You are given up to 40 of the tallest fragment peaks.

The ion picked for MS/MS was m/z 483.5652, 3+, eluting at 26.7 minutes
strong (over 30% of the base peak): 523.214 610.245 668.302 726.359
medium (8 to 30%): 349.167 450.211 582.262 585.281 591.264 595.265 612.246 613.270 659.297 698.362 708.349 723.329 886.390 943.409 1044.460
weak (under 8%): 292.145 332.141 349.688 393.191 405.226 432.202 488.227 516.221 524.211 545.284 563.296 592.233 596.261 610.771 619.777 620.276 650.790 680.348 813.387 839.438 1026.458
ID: LPGHTGYLSC[Propionamide]C[Propionamide]R
Reliability: 99%
Calculated monoisotopic mass: 1447.6700 Da | Mass error: +2.6 ppm | Cleavages seen: 10 of 11 | Cleavage: one end was not made by the enzyme | Residues whose order the peaks leave open: C11-R12
Assigned peaks: 349.167 -> y2; 523.214 -> y3; 610.245 -> y4; 723.329 -> y5; 886.390 -> y6; 943.409 -> y7; 1044.460 -> y8; 591.264 -> y9^2; 619.777 -> y10^2; 668.302 -> y11^2; 405.226 -> b4; 563.296 -> b6; 726.359 -> b7; 839.438 -> b8; 332.141 -> y2-17; 592.233 -> y4-18; 1026.458 -> y8-18; 582.262 -> y9-18^2; 610.771 -> y10-18^2; 659.297 -> y11-18^2; 545.284 -> b6-18; 708.349 -> b7-18; 698.362 -> a7; 393.191 -> int(PGHT); 450.211 -> int(PGHTG); 613.270 -> int(PGHTGY); 620.276 -> y10^2 iso1

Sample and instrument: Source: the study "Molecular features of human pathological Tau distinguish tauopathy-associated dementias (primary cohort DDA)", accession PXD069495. The sample was obtained from Homo sapiens. Proteins were proteolysed with trypsin. The spectra were recorded on timsTOF Pro.